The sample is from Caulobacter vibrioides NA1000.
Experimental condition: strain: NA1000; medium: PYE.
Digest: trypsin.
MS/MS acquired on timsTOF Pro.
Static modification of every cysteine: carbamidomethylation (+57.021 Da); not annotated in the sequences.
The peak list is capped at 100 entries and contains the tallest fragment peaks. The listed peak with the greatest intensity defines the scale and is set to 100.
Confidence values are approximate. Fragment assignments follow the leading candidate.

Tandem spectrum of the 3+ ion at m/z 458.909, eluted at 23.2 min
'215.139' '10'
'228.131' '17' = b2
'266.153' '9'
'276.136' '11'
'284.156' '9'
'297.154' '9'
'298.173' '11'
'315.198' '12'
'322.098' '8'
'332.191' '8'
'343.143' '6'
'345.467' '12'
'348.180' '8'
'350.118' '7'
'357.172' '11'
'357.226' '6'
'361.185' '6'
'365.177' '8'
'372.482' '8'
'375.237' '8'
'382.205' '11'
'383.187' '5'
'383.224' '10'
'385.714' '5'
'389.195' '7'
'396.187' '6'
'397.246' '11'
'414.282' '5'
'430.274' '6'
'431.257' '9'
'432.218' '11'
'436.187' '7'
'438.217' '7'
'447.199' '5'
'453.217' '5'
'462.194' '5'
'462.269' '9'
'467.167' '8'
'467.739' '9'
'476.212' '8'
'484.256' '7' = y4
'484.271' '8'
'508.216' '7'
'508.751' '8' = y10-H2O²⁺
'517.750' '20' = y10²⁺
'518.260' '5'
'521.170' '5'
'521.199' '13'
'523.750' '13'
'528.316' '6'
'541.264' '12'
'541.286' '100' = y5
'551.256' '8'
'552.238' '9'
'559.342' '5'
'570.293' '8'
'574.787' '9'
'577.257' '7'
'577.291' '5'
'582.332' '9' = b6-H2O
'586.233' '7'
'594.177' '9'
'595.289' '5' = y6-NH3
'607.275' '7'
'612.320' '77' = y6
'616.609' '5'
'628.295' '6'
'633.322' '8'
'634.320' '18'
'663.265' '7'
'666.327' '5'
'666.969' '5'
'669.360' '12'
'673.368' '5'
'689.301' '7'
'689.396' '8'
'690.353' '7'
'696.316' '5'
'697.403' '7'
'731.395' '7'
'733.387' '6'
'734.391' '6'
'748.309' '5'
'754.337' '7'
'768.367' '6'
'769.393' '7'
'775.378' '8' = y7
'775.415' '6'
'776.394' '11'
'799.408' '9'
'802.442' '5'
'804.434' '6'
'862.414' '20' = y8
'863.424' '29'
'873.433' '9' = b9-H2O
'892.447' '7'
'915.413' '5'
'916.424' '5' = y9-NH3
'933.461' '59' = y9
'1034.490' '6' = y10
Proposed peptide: LNLTASYAGTHAR (prob. 0.99)
Modifications: none
Formula: C59H95N19O19
Monoisotopic mass: 1373.7052 Da
Matched intensity: 34%
Bonds covered: 8 of 12
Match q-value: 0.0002
Species: Caulobacter vibrioides
Observed mass: 1373.705 Da
Residues whose order the peaks leave open: L1-N2, T10-R13